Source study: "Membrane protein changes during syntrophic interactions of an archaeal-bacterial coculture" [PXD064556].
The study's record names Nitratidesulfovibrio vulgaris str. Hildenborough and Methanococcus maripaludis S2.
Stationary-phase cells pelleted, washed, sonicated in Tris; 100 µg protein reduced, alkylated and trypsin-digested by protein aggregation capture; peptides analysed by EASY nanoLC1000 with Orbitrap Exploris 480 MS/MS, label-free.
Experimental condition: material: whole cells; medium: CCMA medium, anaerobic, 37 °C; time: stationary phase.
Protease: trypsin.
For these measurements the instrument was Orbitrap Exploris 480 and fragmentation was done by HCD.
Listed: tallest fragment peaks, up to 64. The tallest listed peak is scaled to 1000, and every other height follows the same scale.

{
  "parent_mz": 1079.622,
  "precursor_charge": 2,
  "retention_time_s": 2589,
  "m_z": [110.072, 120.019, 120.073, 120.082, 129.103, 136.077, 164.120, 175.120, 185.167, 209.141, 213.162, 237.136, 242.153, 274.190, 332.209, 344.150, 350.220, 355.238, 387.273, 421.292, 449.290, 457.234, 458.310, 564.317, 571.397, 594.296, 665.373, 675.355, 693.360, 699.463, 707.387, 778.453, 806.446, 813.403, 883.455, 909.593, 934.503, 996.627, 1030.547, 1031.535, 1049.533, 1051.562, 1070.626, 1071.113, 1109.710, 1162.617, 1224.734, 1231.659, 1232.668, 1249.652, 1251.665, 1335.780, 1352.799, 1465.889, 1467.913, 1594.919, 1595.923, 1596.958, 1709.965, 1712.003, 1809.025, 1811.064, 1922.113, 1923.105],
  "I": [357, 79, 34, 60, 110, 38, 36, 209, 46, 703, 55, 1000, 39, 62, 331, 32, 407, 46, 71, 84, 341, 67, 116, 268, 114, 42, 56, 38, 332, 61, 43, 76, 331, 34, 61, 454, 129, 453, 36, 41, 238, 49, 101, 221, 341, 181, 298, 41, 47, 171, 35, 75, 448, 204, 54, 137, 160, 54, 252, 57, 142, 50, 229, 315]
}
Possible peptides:
1) HVLVDEIQDLSPLQLALVR (99%)
Modified residues: none; Molecular formula: C97H164N26O29; Calculated mass: 2157.2158 Da; Protein: DNA 3'-5' helicase (DVU_0453, Q72EW5); Position in protein: 667-685; Organism: Nitratidesulfovibrio vulgaris; Order not shown by the fragments: H1-V2, P12-L13
Fragment ions: y1 = 175.120; y2 = 274.190; y3 = 387.273; y4 = 458.310; y5 = 571.397; y6 = 699.463; y8 = 909.593; y9 = 996.627; y10 = 1109.710; y11 = 1224.734; y12 = 1352.799; y13 = 1465.889; y14 = 1594.919; y15 = 1709.965; y16 = 1809.025; y17 = 1922.113; b2 = 237.136; b3 = 350.220; b4 = 449.290; b5 = 564.317; b6 = 693.360; b7 = 806.446; b8 = 934.503; b9 = 1049.533; b10 = 1162.617; b11 = 1249.652; y12-NH3 = 1335.780; b3-H2O = 332.209; b6-H2O = 675.355; a2 = 209.141; a4 = 421.292; a7 = 778.453; prec-H2O²⁺ = 1070.626; prec-NH3²⁺ = 1071.113; int. VL-CO = 185.167; int. VL = 213.162; int. IQ = 242.153; int. VDE = 344.150; int. LQL = 355.238; int. LVDE = 457.234; H immonium = 110.072; y14 iso1 = 1595.923; y17 iso1 = 1923.105